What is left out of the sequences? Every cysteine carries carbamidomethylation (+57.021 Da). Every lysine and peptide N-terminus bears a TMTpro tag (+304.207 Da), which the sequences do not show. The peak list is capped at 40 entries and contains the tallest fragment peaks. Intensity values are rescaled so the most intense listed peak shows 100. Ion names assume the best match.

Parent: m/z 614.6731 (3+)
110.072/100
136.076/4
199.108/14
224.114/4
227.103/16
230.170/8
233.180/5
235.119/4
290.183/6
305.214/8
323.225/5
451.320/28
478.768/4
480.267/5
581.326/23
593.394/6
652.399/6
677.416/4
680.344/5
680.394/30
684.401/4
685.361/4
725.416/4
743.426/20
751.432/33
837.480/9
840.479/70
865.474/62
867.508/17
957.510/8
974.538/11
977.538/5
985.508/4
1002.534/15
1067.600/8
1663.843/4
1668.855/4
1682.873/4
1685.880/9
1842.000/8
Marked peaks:
  451.320 y1
  743.426 y3
  840.479 y4
  977.538 y5
  581.326 b2
  680.394 b3
  751.432 b4
  865.474 b5
  1002.534 b6
  725.416 y3-18
  480.267 y5-18^2
  985.508 b6-17
  652.399 a3
  837.480 a5
  974.538 a6
  1842.000 precursor
  199.108 int PE-28
  227.103 int PE
  235.119 int HP
  110.072 imm(H)
  136.076 imm(Y)
  305.214 cleaved tag
Candidates, best first:
1. EFVANHPEYK - almost certain, 99%
Modified residues: only the fixed ones
Elemental formula: C73[13C]14H130N16[15N]4O23
Theoretical neutral mass: 1840.9969 Da
Mass error: +0.3 ppm
Intensity explained: 81%
Cleavages seen: 7 of 9
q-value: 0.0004
Source protein: Glutamate--cysteine ligase (GCLC, A0A9F2WF81)
Position in protein: 580-589
Organism: Python bivittatus
Order not shown by the fragments: E1-F2, E8-Y9

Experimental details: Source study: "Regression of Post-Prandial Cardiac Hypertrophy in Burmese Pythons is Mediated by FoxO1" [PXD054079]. The sample comes from Python bivittatus. Sample details: material: heart ventricle tissue; mixed: pooled feeding timepoints (TMT multiplex). The digest was prepared with trypsin. Data acquired on Q Exactive HF-X. These are deconvoluted peaks, so an ion of higher charge, the precursor included, can appear at its 1+ m/z.